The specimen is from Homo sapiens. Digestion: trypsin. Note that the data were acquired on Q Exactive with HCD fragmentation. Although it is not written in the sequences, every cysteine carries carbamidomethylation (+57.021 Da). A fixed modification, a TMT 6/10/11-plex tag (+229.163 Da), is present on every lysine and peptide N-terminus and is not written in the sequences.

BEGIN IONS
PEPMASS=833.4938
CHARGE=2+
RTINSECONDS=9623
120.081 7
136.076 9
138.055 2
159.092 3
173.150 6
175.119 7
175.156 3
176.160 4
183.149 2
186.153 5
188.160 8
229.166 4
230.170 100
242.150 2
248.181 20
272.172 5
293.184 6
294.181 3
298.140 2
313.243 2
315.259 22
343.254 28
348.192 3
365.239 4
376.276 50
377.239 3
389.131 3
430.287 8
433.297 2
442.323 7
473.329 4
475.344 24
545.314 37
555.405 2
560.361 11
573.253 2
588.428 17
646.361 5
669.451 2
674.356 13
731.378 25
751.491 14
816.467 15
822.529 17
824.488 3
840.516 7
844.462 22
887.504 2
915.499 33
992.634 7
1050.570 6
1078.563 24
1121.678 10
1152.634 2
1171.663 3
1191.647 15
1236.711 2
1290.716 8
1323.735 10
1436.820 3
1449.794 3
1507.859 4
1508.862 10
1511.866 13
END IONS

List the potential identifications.
ISDEGIAYLVK
Estimated confidence: high
Also possible: nothing close

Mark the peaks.
230.17 -> cleaved tag; 376.28 -> y_1; 545.31 -> b_3; 915.50 -> b_7; 343.25 -> b_1; 731.38 -> b_5; 1078.56 -> b_8; 475.34 -> y_2; 315.26 -> a_1; 844.46 -> b_6; 588.43 -> y_3; 822.53 -> y_5; 1191.65 -> b_9; 816.47 -> a_6; 751.49 -> y_4; 674.36 -> b_4; 1121.68 -> y_8; 1323.74 -> y_10; 136.08 -> Y immonium; 430.29 -> b_2; 1290.72 -> b_10; 992.63 -> y_7; 1050.57 -> a_8; 646.36 -> a_4; 824.49 -> precursor-H2O++; 348.19 -> internal IAY; 389.13 -> internal SDEG; 242.15 -> internal GIA; 887.50 -> a_7; 1236.71 -> y_9

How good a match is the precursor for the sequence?
The mass error is -1.5 ppm, as the calculated m/z is 833.4950.